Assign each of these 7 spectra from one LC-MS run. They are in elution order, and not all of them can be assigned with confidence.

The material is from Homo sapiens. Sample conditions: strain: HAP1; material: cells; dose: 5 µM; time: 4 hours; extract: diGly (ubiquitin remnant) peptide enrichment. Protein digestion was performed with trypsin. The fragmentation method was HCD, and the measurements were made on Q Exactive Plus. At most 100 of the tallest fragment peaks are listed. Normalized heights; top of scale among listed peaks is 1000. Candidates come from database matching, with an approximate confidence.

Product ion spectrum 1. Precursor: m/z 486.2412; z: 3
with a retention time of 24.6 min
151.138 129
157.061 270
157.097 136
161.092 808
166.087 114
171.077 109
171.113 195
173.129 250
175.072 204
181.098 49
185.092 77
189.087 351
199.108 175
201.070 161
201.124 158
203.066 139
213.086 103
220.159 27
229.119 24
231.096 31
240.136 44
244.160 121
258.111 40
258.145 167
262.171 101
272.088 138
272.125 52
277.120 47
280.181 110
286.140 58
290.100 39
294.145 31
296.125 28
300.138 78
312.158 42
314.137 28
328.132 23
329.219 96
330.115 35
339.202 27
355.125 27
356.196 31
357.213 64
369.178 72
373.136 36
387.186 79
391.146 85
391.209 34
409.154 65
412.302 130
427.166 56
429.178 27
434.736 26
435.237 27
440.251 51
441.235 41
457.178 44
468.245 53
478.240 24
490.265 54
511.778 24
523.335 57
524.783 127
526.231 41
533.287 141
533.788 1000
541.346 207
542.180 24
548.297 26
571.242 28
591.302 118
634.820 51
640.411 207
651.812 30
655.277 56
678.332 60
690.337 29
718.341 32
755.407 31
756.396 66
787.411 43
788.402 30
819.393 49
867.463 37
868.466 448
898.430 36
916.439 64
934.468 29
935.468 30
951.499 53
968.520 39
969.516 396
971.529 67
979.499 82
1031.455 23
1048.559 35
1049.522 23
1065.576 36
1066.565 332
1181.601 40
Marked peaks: 151.138 [y1+] | 280.181 [y2+] | 412.302 [y3+] | 541.346 [y4+] | 640.411 [y5+] | 868.466 [y6+] | 434.736 [y6++] | 969.516 [y7+] | 1066.565 [y8+] | 533.788 [y8++] | 1181.601 [y9+] | 591.302 [y9++] | 634.820 [y10++] | 678.332 [y11++] | 189.087 [b2+] | 391.146 [b4+] | 262.171 [y2-H2O+] | 523.335 [y4-H2O+] | 951.499 [y7-H2O+] | 1048.559 [y8-H2O+] | 524.783 [y8-H2O++] | 171.077 [b2-H2O+] | 258.111 [b3-H2O+] | 373.136 [b4-H2O+] | 571.242 [b6-H2O+] | 161.092 [a2+] | 157.061 [internal SS-H2O] | 171.113 [internal PT-CO] | 175.072 [internal SS] | 181.098 [internal PT-H2O] | 185.092 [internal DP-CO] | 199.108 [internal PT] | 201.124 [internal VE-CO] | 203.066 [internal SD] | 213.086 [internal DP] | 229.119 [internal VE] | 272.088 [internal SSD-H2O] | 290.100 [internal SSD] | 296.125 [internal DPT-H2O] | 300.138 [internal C[+125.0477]V-CO] | 314.137 [internal DPT] | 328.132 [internal C[+125.0477]V] | 330.115 [internal TC[+125.0477]] | 409.154 [internal PTC[+125.0477]-H2O] | 427.166 [internal PTC[+125.0477]] | 429.178 [internal TC[+125.0477]V] | 457.178 [internal C[+125.0477]VE] | 526.231 [internal PTC[+125.0477]V] | 655.277 [internal PTC[+125.0477]VE] | 435.237 [y6++ isotope]
Suggested sequence: TSSDPTC[+125.0477]VEK[+4.0251]EK[+4.0251]
Conf.: highly likely
Protein: Exportin-1 (XPO1, O14980); Position in protein: 113-124

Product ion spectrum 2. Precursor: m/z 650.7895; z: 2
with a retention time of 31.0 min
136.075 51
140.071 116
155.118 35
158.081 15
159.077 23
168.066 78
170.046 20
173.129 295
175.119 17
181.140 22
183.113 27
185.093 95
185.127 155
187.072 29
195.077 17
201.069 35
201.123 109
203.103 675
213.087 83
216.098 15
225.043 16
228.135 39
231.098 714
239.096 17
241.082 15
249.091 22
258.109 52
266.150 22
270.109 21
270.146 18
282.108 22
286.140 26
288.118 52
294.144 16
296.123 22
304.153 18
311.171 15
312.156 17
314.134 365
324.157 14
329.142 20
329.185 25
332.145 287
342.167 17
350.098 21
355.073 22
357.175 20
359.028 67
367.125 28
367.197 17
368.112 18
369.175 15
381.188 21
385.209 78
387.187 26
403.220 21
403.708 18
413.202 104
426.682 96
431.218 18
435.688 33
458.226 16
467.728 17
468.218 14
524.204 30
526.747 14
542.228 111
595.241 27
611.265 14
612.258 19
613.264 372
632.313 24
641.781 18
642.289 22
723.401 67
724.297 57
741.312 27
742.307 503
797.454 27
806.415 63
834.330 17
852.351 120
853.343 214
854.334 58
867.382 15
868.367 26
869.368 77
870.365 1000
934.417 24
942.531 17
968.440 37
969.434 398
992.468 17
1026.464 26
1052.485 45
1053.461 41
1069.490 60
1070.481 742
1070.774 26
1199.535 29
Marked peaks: 185.127 [y1+] | 542.228 [y3+] | 613.264 [y4+] | 742.307 [y5+] | 870.365 [y6+] | 435.688 [y6++] | 969.434 [y7+] | 1070.481 [y8+] | 1199.535 [y9+] | 231.098 [b2+] | 332.145 [b3+] | 431.218 [b4+] | 724.297 [y5-H2O+] | 852.351 [y6-H2O+] | 853.343 [y6-NH3+] | 426.682 [y6-H2O++] | 1053.461 [y8-NH3+] | 213.087 [b2-H2O+] | 314.134 [b3-H2O+] | 413.202 [b4-H2O+] | 203.103 [a2+] | 304.153 [a3+] | 403.220 [a4+] | 641.781 [parent-H2O++] | 173.129 [internal TV-CO] | 183.113 [internal TV-H2O] | 201.123 [internal TV] | 228.135 [internal VQ] | 258.109 [internal QE] | 311.171 [internal TVQ-H2O] | 329.185 [internal TVQ] | 357.175 [internal VQE] | 458.226 [internal ETVQ] | 642.289 [parent-H2O++ isotope]
Suggested sequence: TETVQEAC[+125.0477]ER[+10.0083]
Conf.: highly likely
Protein: DNA fragmentation factor subunit alpha (DFFA, O00273); Position in protein: 282-291

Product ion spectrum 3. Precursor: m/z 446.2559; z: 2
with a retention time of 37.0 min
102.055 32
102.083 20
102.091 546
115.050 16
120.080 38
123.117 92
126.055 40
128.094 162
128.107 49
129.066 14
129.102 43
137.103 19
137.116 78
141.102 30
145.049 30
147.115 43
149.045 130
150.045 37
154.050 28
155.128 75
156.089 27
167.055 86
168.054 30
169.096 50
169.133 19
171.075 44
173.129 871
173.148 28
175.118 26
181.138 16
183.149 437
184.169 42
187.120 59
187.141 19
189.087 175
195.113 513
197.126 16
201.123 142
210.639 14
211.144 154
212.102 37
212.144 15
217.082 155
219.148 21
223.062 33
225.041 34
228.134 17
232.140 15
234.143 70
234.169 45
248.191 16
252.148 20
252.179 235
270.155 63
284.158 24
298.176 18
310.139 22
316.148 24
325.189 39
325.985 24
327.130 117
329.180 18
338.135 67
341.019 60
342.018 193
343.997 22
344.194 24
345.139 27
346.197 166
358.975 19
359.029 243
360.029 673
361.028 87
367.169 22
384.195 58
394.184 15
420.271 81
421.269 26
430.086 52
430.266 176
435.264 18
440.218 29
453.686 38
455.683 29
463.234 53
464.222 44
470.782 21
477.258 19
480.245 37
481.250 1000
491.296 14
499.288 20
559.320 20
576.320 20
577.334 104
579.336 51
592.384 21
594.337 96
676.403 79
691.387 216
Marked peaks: 155.128 [y1+] | 270.155 [y2+] | 384.195 [y3+] | 481.250 [y4+] | 594.337 [y5+] | 691.387 [y6+] | 346.197 [y6++] | 201.123 [b2+] | 298.176 [b3+] | 137.116 [y1-H2O+] | 367.169 [y3-NH3+] | 464.222 [y4-NH3+] | 576.320 [y5-H2O+] | 173.129 [a2+] | 325.189 [internal LPN] | 327.130 [internal PND]
Suggested sequence: SLPLPNDK(+8)
Conf.: almost certain
PTMs: a heavy SILAC label on K8; Molecular formula: C33[13C]6H66N8[15N]2O13; Theoretical neutral mass: 890.4953 Da; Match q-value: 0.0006; Protein: U3 small nucleolar RNA-associated protein 4 homolog (UTP4, Q969X6); Position in protein: 610-617

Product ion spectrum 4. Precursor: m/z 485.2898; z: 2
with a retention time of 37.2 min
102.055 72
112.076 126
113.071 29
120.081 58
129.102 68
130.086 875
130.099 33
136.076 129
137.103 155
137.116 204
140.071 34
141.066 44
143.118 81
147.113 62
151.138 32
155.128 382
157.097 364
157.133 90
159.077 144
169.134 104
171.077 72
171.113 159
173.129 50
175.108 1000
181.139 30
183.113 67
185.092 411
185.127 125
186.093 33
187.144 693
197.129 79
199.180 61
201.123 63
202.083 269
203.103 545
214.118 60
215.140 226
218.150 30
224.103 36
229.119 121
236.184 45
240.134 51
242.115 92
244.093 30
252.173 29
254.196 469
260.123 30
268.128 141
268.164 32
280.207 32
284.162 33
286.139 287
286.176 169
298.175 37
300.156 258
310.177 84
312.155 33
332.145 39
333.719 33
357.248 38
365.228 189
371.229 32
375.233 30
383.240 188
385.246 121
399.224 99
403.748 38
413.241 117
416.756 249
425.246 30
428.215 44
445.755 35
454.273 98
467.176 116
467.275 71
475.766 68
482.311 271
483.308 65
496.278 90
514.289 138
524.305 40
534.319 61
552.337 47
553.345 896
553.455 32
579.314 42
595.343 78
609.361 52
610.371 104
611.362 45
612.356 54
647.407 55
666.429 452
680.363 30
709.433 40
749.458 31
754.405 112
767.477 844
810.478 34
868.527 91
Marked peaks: 155.128 [y1+] | 254.196 [y2+] | 383.240 [y3+] | 482.311 [y4+] | 553.345 [y5+] | 666.429 [y6+] | 333.719 [y6++] | 767.477 [y7+] | 868.527 [y8+] | 203.103 [b2+] | 137.116 [y1-H2O+] | 236.184 [y2-H2O+] | 365.228 [y3-H2O+] | 375.233 [y7-H2O++] | 185.092 [b2-H2O+] | 286.139 [b3-H2O+] | 399.224 [b4-H2O+] | 175.108 [a2+] | 143.118 [internal AV-CO] | 157.133 [internal IA-CO] | 171.113 [internal AV] | 185.127 [internal IA] | 187.144 [internal TI-CO] | 197.129 [internal TI-H2O] | 201.123 [internal VE-CO] | 215.140 [internal TI] | 229.119 [internal VE] | 286.176 [internal TIA] | 300.156 [internal AVE] | 385.246 [internal TIAV] | 413.241 [internal IAVE] | 102.055 [imm. E]
Suggested sequence: TTTIAVEVK(+8)
Conf.: almost certain
PTMs: a heavy SILAC label on K9; Molecular formula: C36[13C]6H76N8[15N]2O15; Theoretical neutral mass: 968.5634 Da; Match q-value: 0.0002; Protein: Vigilin (HDLBP, Q00341); Position in protein: 295-303

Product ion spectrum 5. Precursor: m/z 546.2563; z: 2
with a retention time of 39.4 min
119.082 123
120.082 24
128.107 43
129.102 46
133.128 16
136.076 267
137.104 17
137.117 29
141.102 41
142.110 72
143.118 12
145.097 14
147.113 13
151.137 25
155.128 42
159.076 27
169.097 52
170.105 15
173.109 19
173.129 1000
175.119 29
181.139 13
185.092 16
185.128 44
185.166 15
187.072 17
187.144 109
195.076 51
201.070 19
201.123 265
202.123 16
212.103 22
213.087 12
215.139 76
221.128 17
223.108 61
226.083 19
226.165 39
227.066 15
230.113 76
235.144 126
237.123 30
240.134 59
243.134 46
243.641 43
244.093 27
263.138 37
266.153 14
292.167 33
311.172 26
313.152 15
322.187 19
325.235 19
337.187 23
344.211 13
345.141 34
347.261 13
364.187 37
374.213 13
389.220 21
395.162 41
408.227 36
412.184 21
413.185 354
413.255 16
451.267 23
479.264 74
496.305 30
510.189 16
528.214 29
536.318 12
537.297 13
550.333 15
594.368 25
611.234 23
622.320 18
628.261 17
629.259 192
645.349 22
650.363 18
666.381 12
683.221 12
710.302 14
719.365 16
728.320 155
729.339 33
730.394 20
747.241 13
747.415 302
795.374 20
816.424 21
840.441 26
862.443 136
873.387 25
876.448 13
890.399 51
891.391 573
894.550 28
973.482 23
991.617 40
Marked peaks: 185.128 [y1+] | 413.185 [y2+] | 528.214 [y3+] | 629.259 [y4+] | 891.391 [y6+] | 201.123 [b2+] | 364.187 [b3+] | 873.387 [y6-H2O+] | 173.129 [a2+] | 235.144 [internal VY-CO] | 263.138 [internal VY] | 136.076 [imm. Y]
Suggested sequence: TVYVTDC[+125.0477]R[+10.0083]
Conf.: more likely than not

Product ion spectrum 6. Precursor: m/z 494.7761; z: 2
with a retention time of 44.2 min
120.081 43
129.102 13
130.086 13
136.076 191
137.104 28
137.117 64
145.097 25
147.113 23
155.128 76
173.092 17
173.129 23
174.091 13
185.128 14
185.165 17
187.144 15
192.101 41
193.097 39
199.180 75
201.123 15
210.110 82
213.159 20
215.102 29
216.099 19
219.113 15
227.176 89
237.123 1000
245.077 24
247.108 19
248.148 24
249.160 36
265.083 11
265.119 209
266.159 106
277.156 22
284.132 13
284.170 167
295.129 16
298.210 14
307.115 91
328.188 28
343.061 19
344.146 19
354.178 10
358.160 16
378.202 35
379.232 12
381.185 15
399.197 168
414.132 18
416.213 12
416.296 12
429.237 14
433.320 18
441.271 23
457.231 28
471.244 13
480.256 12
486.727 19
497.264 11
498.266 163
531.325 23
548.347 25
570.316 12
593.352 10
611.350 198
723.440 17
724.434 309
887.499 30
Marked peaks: 155.128 [y1+] | 284.170 [y2+] | 399.197 [y3+] | 498.266 [y4+] | 611.350 [y5+] | 724.434 [y6+] | 887.499 [y7+] | 265.119 [b2+] | 378.202 [b3+] | 137.117 [y1-H2O+] | 266.159 [y2-H2O+] | 381.185 [y3-H2O+] | 480.256 [y4-H2O+] | 247.108 [b2-H2O+] | 237.123 [a2+] | 185.165 [internal LV-CO] | 199.180 [internal LL-CO] | 213.159 [internal LV] | 215.102 [internal VD] | 227.176 [internal LL] | 245.077 [internal DE] | 249.160 [internal YL-CO] | 277.156 [internal YL] | 328.188 [internal LVD] | 344.146 [internal VDE] | 441.271 [internal LLVD] | 457.231 [internal LVDE] | 136.076 [imm. Y]
Suggested sequence: TYLLVDEK(+8)
Conf.: almost certain
PTMs: a heavy SILAC label on K8; Molecular formula: C39[13C]6H73N7[15N]2O15; Theoretical neutral mass: 987.5368 Da; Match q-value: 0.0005; Protein: Exportin-4 (XPO4, Q9C0E2); Position in protein: 648-655

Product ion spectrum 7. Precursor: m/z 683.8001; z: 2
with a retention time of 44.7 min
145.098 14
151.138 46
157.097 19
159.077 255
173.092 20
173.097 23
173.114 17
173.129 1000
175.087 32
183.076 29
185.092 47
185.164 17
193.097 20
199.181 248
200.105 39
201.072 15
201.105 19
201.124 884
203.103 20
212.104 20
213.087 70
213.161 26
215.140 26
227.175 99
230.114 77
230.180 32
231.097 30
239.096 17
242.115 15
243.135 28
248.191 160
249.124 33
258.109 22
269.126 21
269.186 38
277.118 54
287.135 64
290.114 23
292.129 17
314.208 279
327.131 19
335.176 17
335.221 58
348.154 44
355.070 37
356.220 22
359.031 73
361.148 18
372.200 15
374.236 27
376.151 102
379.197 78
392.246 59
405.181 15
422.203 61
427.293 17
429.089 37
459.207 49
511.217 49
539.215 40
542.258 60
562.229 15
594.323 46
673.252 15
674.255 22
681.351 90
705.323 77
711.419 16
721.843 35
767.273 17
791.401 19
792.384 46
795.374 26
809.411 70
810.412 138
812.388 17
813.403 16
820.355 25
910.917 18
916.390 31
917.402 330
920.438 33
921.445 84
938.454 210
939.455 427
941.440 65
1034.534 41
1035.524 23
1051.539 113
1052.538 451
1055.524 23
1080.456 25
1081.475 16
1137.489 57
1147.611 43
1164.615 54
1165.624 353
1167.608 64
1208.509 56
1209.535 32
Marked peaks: 151.138 [y1+] | 379.197 [y2+] | 542.258 [y3+] | 705.323 [y4+] | 820.355 [y5+] | 917.402 [y6+] | 459.207 [y6++] | 1080.456 [y7+] | 1137.489 [y8+] | 159.077 [b2+] | 230.114 [b3+] | 287.135 [b4+] | 212.104 [b3-H2O+] | 269.126 [b4-H2O+]
Suggested sequence: SAAGYPDYYC[+125.0477]K[+4.0251]
Conf.: highly likely
Protein: Chromodomain-helicase-DNA-binding protein 1 (CHD1, O14646); Position in protein: 402-412